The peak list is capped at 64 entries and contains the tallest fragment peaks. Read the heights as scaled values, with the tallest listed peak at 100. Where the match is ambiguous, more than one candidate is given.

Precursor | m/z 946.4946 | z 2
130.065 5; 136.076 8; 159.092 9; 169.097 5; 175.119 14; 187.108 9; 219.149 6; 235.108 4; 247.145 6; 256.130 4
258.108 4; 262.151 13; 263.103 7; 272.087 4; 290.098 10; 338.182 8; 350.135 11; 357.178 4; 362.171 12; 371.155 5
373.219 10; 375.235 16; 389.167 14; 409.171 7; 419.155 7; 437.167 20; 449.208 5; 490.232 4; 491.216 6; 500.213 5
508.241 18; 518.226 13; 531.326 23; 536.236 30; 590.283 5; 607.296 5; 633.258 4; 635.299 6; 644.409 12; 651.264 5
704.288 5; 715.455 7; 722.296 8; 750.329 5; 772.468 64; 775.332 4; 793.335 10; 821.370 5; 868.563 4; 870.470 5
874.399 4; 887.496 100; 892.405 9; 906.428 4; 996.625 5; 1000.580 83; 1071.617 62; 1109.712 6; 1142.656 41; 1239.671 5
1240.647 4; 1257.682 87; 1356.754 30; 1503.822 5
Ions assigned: {"y1": 175.119, "y2": 262.151, "y3": 375.235, "y5": 531.326, "y6": 644.409, "y8": 772.468, "y9": 887.496, "y10": 1000.580, "y11": 1071.617, "y12": 1142.656, "y13": 1257.682, "y14": 1356.754, "y15": 1503.822, "b2": 187.108, "b4": 389.167, "b5": 536.236, "b6": 635.299, "b7": 750.329, "b8": 821.370, "b9": 892.405, "y9-NH3": 870.470, "y13-H2O": 1239.671, "y13-NH3": 1240.647, "b2-H2O": 169.097, "b3-H2O": 256.130, "b4-H2O": 371.155, "b5-H2O": 518.226, "b9-H2O": 874.399, "a5": 508.241, "FV-CO internal": 219.149, "DF-CO internal": 235.108, "FV internal": 247.145, "DAA internal": 258.108, "DF internal": 263.103, "SSD-H2O internal": 272.087, "SSD internal": 290.098, "SDF internal": 350.135, "VDAA internal": 357.178, "DFV internal": 362.171, "SSDF internal": 437.167}
Best candidate: VSSDFVDAALN[+0.9840]GAIGVISR [confident, 99%]
PTMs: deamidation on N11
Elemental formula: C82H134N22O29
Precursor error: +3.1 ppm
Explained intensity: 84%
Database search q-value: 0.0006
Precursor neutral mass: 1890.975 Da

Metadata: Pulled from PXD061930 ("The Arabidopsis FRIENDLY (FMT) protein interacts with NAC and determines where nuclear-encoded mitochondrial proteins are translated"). Material from Arabidopsis thaliana was analysed. Recorded for this sample: material: seedlings; time: 8 days growth, 6 h biotin labelling; medium: liquid medium; extract: streptavidin-purified biotinylated proteins, on-bead trypsin digest. Peptides were produced with trypsin as the protease. Mass spectrometer used: Q Exactive Plus.